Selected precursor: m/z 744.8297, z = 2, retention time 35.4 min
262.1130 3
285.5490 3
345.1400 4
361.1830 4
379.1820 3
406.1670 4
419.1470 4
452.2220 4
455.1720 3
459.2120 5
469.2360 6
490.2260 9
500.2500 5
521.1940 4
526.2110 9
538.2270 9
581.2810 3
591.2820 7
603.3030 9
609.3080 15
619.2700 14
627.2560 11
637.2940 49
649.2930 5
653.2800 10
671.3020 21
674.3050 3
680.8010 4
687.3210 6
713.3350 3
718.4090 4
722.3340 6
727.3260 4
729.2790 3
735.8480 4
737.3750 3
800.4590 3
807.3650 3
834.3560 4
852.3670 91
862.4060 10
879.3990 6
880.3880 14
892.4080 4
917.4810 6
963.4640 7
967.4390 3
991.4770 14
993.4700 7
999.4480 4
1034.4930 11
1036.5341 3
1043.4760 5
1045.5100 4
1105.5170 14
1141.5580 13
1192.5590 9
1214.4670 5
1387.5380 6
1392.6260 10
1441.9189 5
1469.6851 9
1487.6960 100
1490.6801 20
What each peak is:
  455.1720 y4
  526.2110 y5
  627.2560 y6
  852.3670 y8
  999.4480 y9
  361.1830 b3
  490.2260 b4
  637.2940 b5
  862.4060 b7
  963.4640 b8
  1034.4930 b9
  1105.5170 b10
  1192.5590 b11
  834.3560 y8-18
  345.1400 internal-AASD
  469.2360 internal-PQTAA
  538.2270 internal-NFEF
What it could be:
#1 VNFEFPQTAASDY: near certain, 99%
Modifications: none
Elemental formula: C68H93N15O23
Calculated mass: 1487.6569 Da
Precursor error: -8.1 ppm
Explained intensity: 39%
Cleavages seen: 8 of 12
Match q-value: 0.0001

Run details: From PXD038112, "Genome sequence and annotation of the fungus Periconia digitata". Origin (species): Periconia digitata. Proteolysis: trypsin. Instrument for these spectra: timsTOF Pro.